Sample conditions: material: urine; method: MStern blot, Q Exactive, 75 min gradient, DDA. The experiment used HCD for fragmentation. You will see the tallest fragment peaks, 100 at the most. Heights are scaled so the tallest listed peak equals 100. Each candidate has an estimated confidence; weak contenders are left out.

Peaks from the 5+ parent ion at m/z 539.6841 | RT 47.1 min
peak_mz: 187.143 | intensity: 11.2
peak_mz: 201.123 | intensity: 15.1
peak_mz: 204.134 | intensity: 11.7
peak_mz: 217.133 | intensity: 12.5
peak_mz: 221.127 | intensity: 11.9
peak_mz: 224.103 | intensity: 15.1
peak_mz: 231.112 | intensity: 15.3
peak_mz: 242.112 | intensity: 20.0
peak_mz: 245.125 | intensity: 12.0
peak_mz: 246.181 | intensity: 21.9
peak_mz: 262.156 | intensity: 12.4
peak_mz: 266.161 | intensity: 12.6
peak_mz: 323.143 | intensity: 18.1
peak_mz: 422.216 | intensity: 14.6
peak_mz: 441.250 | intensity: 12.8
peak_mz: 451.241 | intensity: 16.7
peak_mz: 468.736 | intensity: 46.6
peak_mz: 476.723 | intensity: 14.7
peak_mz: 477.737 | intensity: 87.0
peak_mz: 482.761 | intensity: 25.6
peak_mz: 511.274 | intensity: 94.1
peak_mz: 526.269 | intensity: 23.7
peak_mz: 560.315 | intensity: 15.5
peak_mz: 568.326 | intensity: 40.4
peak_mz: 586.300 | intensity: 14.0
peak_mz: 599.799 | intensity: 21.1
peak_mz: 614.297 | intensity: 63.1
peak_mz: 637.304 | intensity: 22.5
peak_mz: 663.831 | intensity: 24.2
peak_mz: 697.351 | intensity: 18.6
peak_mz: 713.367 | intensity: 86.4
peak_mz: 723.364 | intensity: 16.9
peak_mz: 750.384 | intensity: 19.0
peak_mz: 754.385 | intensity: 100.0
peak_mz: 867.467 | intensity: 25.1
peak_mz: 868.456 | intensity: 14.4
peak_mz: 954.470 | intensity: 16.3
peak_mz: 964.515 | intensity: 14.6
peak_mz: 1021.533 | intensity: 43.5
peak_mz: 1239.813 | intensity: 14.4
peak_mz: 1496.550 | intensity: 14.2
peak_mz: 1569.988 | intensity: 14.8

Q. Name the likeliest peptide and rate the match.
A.
#1 YKGQHVPGSPFQFTVGPLGEGGAHKV [near certain]

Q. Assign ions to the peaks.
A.
int TV 201.123
int PF-CO 217.133
int PGS-H2O 224.103
int PGS 242.112
int PF 245.125
y2 246.181
int HK 266.161
int GQH 323.143
int KGQH 451.241
b9-H2O++ 468.736
b9++ 477.737
y10++ 482.761
y11++ 511.274
b10++ 526.269
y6 568.326
b11++ 599.799
b5 614.297
b12++ 663.831
y7 697.351
b6 713.367
y8 754.385
y9 867.467
b9 954.470
y10 964.515
y11 1021.533